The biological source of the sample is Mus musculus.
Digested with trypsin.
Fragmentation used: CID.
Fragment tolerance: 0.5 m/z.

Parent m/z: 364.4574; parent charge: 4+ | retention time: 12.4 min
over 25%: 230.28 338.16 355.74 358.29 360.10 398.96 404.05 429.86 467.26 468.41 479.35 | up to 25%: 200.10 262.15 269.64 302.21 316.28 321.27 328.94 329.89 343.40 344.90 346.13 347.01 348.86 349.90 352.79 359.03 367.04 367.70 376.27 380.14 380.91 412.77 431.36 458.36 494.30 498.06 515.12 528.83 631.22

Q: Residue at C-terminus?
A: The residue is arginine (R).

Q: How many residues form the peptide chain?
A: The peptide has 10 residues.

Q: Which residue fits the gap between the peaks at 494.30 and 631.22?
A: That is a gap of 136.92, so it matches histidine (H) (residue mass 137.06).

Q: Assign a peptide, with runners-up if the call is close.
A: [+229.1629]-TYHQVVVHSR
Confidence in the match: 99%

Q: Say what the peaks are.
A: 200.10 (y5(3+) or y3(2+)), 262.15 (y2), 316.28 (b3(2+)), 348.86 (y6(2+)), 360.10 (precursor-H2O(4+)), 398.96 (b8(3+) or y3), 412.77 (y7(2+)), 429.86 (b5(2+)), 479.35 (b6(2+)), 494.30 (b2), 528.83 (b7(2+)), 631.22 (b3)

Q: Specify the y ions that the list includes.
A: y2, y6 and y7.

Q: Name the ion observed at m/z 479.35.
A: At m/z 479.35 the ion is b6(2+), which denotes the first 6 residues (TYHQVV), charge 2+.

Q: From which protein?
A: Zinc finger protein 536 (Znf536, Q8K083), residues 642 to 651 (shared; other genes: 1).

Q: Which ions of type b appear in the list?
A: b2, b3, b5, b6 and b7.